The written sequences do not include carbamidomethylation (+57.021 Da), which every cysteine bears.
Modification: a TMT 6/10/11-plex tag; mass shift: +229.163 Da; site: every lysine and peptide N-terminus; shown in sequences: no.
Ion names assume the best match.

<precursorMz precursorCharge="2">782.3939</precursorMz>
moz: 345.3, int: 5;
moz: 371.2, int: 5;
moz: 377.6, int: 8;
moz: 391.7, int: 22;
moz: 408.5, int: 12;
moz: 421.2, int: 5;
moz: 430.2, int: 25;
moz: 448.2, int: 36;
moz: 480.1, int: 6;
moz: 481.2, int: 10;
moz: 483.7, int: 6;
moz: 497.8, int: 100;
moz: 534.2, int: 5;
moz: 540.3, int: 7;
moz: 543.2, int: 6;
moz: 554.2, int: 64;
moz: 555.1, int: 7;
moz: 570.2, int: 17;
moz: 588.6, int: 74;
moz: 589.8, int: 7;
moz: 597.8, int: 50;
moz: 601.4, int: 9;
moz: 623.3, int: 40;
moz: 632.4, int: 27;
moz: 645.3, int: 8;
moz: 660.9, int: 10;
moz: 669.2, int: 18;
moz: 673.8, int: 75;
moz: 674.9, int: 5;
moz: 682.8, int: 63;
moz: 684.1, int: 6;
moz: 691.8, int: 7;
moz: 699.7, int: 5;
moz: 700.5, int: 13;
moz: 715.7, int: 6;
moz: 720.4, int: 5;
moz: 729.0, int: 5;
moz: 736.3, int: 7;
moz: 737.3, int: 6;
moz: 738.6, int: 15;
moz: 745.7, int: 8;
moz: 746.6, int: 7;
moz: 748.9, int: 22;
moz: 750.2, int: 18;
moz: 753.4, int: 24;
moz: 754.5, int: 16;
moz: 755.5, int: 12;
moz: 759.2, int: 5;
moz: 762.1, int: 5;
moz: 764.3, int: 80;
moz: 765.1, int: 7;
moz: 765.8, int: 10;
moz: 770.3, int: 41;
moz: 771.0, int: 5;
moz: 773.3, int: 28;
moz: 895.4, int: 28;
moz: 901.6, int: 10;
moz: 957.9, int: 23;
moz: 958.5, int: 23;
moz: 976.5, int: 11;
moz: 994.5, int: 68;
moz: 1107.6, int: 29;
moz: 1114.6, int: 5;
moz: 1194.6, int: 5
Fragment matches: 669.2 y6+ | 976.5 y9+ +GHL | 345.3 b1+ +D | 645.3 b4+ +QDG | 895.4 b6+ +HL | 448.2 b6++ | 994.5 b7+ +V | 497.8 b7++ | 1107.6 b8+ +L | 554.2 b8++ | 1194.6 b9+ +S | 597.8 b9++ | 958.5 y9-H2O+ | 601.4 y11-H2O++ | 764.3 b5-H2O+ | 570.2 y5+ or b3-H2O+ | 773.3 prec-H2O++
Match: DQDGHLVLSSTY (confidence 99%)
Modifications: only the fixed ones
Matched intensity: 45%
Backbone bonds with an ion: 7 of 11
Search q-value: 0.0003
Protein match: Endoglin (Eng, A0ABK0LGP3)
Residues: 543-554
Species: Rattus norvegicus
Cleavage: one end was not made by the enzyme

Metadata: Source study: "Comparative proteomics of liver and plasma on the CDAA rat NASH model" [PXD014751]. The sample analysed here came from Rattus norvegicus. Protease used: trypsin. How were the spectra acquired? On Orbitrap Fusion Lumos, using CID. Fragment tolerance: 0.5 m/z.